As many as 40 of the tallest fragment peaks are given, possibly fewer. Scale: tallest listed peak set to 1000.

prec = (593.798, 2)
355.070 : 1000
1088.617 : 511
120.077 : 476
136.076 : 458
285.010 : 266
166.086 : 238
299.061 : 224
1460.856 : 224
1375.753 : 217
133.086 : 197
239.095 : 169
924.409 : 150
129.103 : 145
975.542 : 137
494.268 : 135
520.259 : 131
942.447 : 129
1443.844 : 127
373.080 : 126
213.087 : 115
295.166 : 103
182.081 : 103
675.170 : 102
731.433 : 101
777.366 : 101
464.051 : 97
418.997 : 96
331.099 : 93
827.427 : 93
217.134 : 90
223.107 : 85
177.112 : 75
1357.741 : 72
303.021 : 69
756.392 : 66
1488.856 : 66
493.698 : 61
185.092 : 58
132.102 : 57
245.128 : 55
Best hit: FPDAYGKELF
Reliability: 99%
PTMs: none; Calculated mass: 1185.5706 Da; Matched intensity: 17%; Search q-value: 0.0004; Taxon: Homo sapiens; Precursor neutral mass: 1185.581 Da
Marked peaks: 136.076 [imm. Y], 166.086 [y1], 217.134 [a2], 245.128 [b2], 520.259 [y9++], 756.392 [y6], 827.427 [y7]

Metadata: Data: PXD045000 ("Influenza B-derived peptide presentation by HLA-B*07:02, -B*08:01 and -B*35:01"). Source species: Homo sapiens. Recorded for this sample: strain: C1R.B*35:01; material: B-lymphoblastoid cells; genotype: transfected with HLA-B*35:01; treatment: uninfected; extract: HLA class I peptides immunopurified with W6/32 antibody; fraction: pool 6. Protease digestion: not performed. The measurements were made on Q Exactive.